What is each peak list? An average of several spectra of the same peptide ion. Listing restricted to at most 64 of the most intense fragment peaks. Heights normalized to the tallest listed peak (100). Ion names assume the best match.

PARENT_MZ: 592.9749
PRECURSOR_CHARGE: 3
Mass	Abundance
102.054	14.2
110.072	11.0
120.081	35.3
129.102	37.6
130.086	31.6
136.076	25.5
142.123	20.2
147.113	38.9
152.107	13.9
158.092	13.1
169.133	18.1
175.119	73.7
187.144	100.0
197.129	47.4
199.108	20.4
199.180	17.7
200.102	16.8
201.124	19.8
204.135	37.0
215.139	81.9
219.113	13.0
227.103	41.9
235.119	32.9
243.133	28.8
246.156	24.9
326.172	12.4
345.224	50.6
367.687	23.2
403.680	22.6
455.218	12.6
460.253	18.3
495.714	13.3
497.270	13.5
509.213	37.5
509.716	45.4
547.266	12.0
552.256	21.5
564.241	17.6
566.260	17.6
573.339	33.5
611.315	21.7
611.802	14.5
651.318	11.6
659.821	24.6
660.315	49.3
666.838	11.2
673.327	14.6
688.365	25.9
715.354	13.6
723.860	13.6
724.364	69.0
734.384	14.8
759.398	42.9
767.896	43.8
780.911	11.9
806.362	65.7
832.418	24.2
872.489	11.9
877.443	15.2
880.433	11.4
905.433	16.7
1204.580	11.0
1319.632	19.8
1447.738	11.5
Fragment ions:
mz,ion
175.119,y1
345.224,y3
460.253,y4
573.339,y5
688.365,y6
759.398,y7
872.489,y8
611.802,y11++
767.896,y14++
832.418,y15++
243.133,b2
806.362,b7
905.433,b8
1204.580,b11
158.092,y1-NH3
723.860,y13-NH3++
215.139,a2
877.443,a8
102.054,Imm-E
ID: IEAQLNDVIADLDAVR with a sodium ion in place of a proton (+21.982 Da) (unlocalised)
Probability: 99%
Alternative assignments: n/a
Source protein: tRNA modification GTPase MnmE (mnmE, P25522)

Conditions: The sample originates from Escherichia coli. MS2 fragmentation method: HCD.